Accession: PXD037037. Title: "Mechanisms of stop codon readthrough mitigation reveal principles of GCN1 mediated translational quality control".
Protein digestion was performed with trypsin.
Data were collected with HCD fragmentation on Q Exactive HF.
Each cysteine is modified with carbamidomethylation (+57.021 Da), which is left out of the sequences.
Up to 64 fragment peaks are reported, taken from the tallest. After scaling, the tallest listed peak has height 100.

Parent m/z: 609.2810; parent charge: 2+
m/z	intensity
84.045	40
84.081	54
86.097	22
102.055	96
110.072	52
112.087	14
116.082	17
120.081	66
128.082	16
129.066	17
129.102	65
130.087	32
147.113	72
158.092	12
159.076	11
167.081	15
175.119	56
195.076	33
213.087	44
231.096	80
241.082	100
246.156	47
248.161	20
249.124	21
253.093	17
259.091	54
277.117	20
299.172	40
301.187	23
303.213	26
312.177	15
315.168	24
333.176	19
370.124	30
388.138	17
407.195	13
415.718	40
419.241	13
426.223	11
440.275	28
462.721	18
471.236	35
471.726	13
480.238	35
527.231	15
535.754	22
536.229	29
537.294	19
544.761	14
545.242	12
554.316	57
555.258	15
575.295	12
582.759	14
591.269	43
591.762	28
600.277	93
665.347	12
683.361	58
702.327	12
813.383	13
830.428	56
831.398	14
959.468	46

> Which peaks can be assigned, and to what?
84.045 [imm E-H2O], 84.081 [imm K-NH3], 102.055 [a(1)], 110.072 [imm H], 112.087 [imm R-NH3], 120.081 [imm F], 129.102 [y(1)-H2O], 130.087 [y(1)-NH3], 147.113 [y(1)], 231.096 [a(2)], 241.082 [b(2)-H2O], 249.124 [EF-CO internal], 259.091 [b(2)], 277.117 [EF internal], 303.213 [y(2)], 333.176 [y(5)-H2O++], 370.124 [b(3)-H2O], 388.138 [b(3)], 415.718 [y(6)++], 440.275 [y(3)], 471.236 [y(7)-H2O++], 471.726 [y(7)-NH3++], 480.238 [y(7)++], 527.231 [b(8)-H2O++], 535.754 [y(8)-H2O++], 536.229 [b(8)++], 537.294 [y(4)-NH3], 544.761 [y(8)++], 554.316 [y(4)], 600.277 [precursor-H2O++], 665.347 [y(5)-H2O], 683.361 [y(5)], 830.428 [y(6)], 959.468 [y(7)]

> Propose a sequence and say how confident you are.
EEEFENHRK
Certainty: 99%

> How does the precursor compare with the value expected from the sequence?
Calc. m/z 609.2809, error +0.1 ppm.

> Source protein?
Myosin-2 (myo-2, P12845, Caenorhabditis elegans), residues 1596 to 1604.

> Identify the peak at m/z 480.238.
Identity of m/z 480.238: y(7)++ - the last 7 residues (EFENHRK), charge 2+.

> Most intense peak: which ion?
The signal at m/z 241.082 corresponds to b(2)-H2O, namely the first 2 residues (EE), charge 1+ after loss of water.